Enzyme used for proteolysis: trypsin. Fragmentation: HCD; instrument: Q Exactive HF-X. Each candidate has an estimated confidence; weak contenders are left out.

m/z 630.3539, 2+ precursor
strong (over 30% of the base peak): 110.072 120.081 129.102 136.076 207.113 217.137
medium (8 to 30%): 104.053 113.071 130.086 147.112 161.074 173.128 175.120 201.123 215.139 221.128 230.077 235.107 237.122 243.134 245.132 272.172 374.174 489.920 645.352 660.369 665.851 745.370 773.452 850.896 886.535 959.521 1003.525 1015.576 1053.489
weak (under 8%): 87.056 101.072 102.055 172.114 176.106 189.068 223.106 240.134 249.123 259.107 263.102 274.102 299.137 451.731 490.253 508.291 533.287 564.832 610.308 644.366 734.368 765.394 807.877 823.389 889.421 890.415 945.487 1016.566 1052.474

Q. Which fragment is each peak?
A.
101.072: Q immonium
102.055: E immonium
104.053: M immonium
129.102: y1-H2O
130.086: y1-NH3
147.112: y1
217.137: a2
245.132: b2
374.174: b3
508.291: y8²⁺
564.832: y9²⁺
660.369: y5
773.452: y6
886.535: y7
1015.576: y8

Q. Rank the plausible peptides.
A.
#1 MLEILEQQKK 0.99